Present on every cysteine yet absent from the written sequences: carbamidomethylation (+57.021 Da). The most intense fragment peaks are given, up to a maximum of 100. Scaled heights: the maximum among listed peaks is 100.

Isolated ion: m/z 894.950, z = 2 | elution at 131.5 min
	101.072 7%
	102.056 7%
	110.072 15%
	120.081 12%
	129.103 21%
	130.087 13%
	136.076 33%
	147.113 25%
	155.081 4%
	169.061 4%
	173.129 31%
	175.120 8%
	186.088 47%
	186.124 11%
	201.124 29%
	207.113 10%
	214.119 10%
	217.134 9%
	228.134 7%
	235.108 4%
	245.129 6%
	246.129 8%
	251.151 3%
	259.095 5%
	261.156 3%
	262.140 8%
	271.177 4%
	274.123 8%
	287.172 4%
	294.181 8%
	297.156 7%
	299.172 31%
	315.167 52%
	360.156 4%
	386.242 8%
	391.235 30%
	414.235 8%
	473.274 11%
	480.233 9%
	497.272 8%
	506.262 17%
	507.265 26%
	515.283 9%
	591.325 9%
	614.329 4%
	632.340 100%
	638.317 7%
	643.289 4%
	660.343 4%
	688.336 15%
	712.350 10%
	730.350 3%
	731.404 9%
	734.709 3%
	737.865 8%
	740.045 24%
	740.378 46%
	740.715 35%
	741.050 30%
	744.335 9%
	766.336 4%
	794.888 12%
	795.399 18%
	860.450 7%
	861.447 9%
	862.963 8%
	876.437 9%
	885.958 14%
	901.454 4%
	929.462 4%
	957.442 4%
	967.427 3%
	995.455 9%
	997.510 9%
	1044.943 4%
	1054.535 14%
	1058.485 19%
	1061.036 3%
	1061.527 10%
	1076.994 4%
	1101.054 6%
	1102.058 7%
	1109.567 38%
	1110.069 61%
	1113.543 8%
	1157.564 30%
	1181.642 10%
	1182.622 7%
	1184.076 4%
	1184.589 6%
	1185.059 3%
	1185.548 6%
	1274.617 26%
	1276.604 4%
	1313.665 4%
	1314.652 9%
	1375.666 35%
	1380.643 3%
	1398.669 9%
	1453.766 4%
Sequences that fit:
* SLNVTYGGHQ[+0.9840]VPGSPFK, 0.99
Chemical formula: C81H121N21O25
Calculated mass: 1787.8842 Da
Organism: Homo sapiens
Measured neutral mass: 1787.885 Da
What each peak is:
110.072	immonium H
120.081	immonium F
129.103	y1-H2O
130.087	y1-NH3
136.076	immonium Y
147.113	y1
155.081	internal PG
173.129	a2
186.124	internal NV-CO
201.124	b2
214.119	internal NV
217.134	internal PF-CO
228.134	internal LN
245.129	internal PF
287.172	a3
294.181	y2
297.156	b3-H2O
315.167	b3
386.242	a4
391.235	y3
414.235	b4
497.272	b5-H2O
515.283	b5
614.329	y6-H2O
632.340	y6
660.343	b6-H2O
688.336	y13²⁺
731.404	y7
737.865	y14²⁺
794.888	y15²⁺
860.450	y8
997.510	y9
1054.535	y10
1058.485	b10
1157.564	b11
1274.617	y12
1375.666	y13
1380.643	b14-H2O
1398.669	b14

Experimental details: Organism(s): Homo sapiens. Fragmentation was carried out by HCD.